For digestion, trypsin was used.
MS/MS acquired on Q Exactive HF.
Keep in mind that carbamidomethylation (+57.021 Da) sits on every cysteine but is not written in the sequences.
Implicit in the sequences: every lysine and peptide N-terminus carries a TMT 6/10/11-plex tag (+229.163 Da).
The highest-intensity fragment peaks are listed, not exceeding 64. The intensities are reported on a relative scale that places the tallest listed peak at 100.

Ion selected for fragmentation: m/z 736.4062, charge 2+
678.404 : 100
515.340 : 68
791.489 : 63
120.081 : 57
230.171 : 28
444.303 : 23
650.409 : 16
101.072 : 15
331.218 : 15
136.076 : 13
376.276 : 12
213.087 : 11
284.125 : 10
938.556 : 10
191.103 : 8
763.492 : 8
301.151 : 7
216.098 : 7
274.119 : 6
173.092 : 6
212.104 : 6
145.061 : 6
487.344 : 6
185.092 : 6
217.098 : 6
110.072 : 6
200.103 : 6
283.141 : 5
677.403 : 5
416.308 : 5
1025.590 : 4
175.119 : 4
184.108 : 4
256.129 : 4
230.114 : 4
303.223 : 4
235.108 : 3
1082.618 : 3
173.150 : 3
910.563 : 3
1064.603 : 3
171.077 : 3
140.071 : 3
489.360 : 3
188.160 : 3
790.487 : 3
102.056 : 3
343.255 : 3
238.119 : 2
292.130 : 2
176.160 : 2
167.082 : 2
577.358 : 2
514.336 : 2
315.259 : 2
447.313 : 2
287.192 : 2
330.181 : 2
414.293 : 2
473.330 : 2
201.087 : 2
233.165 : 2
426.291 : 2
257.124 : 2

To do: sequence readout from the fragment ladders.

The precursor has m/z 736.4062 and charge 2+, which gives a neutral mass of 1470.798 Da.

b fragments, read from the N-terminus, starting with one proton (1.007):
b1 331.218: +330.211 = T with the terminal +229.16
b2 444.303: +113.085 = L/I
b3 515.340: +71.037 = A
b4 678.404: +163.064 = Y
b5 791.489: +113.085 = L/I
b6 938.556: +147.067 = F
b7 1025.590: +87.034 = S
b8 1082.618: +57.028 = G
The last b ion falls 371.18 short of MH+ minus water, which corresponds to an open gap

Partial sequence: TLAYLFSG<371.18>. L stands for leucine or isoleucine, which have the same mass.

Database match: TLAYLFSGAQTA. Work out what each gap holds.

371.18: AQTA, 371.180 by calculation
The whole peptide comes to 1470.792 Da, against 1470.798 measured.

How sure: firm
Annotated peaks: 101.072 -> immonium Q | 120.081 -> immonium F | 136.076 -> immonium Y | 145.061 -> int(SG) | 173.092 -> y2-H2O | 191.103 -> y2 | 200.103 -> int(AQ) | 212.104 -> int(QT-H2O) | 216.098 -> int(SGA) | 230.114 -> int(QT) | 230.171 -> intact tag | 235.108 -> int(AY) | 257.124 -> int(GAQ) | 274.119 -> int(FSG-H2O) | 292.130 -> int(FSG) | 301.151 -> y3-H2O | 303.223 -> a1 | 331.218 -> b1 | 416.308 -> a2 | 426.291 -> b2-H2O | 444.303 -> b2 | 487.344 -> a3 | 515.340 -> b3 | 650.409 -> a4 | 678.404 -> b4 | 763.492 -> a5 | 791.489 -> b5 | 910.563 -> a6 | 938.556 -> b6 | 1025.590 -> b7 | 1064.603 -> b8-H2O | 1082.618 -> b8